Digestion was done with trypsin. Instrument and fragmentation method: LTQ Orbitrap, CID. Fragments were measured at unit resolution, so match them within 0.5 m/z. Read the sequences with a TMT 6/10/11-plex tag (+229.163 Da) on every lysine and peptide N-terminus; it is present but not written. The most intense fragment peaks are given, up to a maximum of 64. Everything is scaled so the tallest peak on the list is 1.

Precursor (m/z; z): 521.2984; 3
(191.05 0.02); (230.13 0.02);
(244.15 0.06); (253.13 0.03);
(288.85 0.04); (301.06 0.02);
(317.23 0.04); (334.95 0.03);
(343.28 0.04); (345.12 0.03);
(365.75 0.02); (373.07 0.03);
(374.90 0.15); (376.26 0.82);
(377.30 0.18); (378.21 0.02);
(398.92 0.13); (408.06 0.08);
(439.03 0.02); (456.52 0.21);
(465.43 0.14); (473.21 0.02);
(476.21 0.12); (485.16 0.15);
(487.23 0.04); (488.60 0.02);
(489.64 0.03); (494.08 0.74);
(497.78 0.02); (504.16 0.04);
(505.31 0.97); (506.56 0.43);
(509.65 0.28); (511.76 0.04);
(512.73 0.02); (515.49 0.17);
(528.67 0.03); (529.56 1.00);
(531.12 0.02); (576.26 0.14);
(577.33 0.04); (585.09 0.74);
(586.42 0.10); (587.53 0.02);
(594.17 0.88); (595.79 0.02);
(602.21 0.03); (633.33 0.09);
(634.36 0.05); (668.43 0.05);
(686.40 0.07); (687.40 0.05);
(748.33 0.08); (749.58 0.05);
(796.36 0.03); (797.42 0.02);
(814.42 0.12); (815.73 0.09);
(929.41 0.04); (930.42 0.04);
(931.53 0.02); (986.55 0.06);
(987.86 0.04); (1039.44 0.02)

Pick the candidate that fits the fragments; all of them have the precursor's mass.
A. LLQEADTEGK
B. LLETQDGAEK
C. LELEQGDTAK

B fits best. Ion types: b and y; matched: 4 for A, 18 for B and 4 for C.

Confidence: 0.99
Fragment annotation: 253.13 = y2++; 317.23 = y4++; 343.28 = b1; 365.75 = y5-H2O++; 374.90 = y5++; 376.26 = y1; 377.30 = y1 iso1; 398.92 = b5-H2O++; 465.43 = b6++; 487.23 = y2-H2O; 494.08 = b7++; 505.31 = y2; 515.49 = precursor-H2O+++; 529.56 = b8++; 576.26 = y3; 577.33 = y3 iso1; 585.09 = b9-H2O++; 594.17 = b9++; 633.33 = y4; 634.36 = y4 iso1; 668.43 = b4-H2O; 686.40 = b4; 748.33 = y5; 814.42 = b5; 929.41 = b6; 986.55 = b7